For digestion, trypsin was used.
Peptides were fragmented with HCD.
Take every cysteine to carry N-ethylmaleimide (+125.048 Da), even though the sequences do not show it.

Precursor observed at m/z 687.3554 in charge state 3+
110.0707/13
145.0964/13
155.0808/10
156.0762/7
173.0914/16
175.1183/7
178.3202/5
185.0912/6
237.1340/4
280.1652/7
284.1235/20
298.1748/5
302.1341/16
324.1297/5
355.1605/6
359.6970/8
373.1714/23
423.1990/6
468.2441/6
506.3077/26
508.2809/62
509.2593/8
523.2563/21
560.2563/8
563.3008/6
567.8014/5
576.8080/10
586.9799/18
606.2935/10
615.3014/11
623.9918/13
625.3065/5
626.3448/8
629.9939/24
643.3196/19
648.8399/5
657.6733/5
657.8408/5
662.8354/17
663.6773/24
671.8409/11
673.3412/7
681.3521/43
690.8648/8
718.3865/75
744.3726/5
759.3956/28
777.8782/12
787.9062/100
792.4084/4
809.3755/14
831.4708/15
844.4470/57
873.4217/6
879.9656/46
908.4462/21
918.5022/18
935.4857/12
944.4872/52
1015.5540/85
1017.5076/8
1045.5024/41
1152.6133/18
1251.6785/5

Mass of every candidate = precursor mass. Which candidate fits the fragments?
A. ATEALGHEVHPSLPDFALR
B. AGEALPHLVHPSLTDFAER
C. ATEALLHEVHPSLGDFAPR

(A)

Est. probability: 0.99
Marked peaks: Imm-H = 110.0707; a2 = 145.0964; b2-H2O = 155.0808; b2 = 173.0914; y1 = 175.1183; internal PS = 185.0912; internal VH = 237.1340; internal PSL-H2O = 280.1652; b3-H2O = 284.1235; internal PSL = 298.1748; b3 = 302.1341; internal GHE = 324.1297; b4-H2O = 355.1605; y6++ = 359.6970; b4 = 373.1714; internal GHEV = 423.1990; b5-H2O = 468.2441; y4 = 506.3077; y9++ = 508.2809; b10++ = 523.2563; y10-H2O++ = 567.8014; y10++ = 576.8080; y16+++ = 586.9799; b12-H2O++ = 606.2935; b12++ = 615.3014; y11++ = 626.3448; y17+++ = 629.9939; b13-H2O++ = 662.8354; y18+++ = 663.6773; b13++ = 671.8409; precursor-H2O+++ = 681.3521; y12++ = 690.8648; y6 = 718.3865; y13++ = 759.3956; b15++ = 777.8782; y14++ = 787.9062; b8 = 809.3755; y7 = 831.4708; y15++ = 844.4470; y16++ = 879.9656; b9 = 908.4462; y8 = 918.5022; y17-H2O++ = 935.4857; y17++ = 944.4872; y9 = 1015.5540; a10 = 1017.5076; b10 = 1045.5024; y10 = 1152.6133; y11 = 1251.6785